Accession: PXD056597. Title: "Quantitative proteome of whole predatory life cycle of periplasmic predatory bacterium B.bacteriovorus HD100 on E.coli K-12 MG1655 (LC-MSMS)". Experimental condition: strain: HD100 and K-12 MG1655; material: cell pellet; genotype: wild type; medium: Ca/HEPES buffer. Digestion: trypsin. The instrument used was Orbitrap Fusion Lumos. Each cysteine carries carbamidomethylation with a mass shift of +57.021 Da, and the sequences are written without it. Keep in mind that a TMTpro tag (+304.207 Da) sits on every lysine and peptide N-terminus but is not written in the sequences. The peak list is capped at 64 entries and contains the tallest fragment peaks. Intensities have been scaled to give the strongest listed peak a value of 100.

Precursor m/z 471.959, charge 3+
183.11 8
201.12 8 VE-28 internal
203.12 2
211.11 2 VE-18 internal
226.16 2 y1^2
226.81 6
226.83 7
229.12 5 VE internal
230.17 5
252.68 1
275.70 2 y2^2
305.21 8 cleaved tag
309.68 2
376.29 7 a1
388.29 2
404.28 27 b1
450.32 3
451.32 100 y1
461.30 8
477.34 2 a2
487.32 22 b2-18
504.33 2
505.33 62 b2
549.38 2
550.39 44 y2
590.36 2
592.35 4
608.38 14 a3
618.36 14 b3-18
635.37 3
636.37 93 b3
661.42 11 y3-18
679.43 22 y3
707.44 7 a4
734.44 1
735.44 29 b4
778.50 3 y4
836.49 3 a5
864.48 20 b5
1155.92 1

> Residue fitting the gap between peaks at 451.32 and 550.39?
Subtraction gives 99.07, which matches the residue mass of valine (V) (99.07).

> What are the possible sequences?
VTMVEVK - confident

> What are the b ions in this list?
b1, b2, b3, b4 and b5.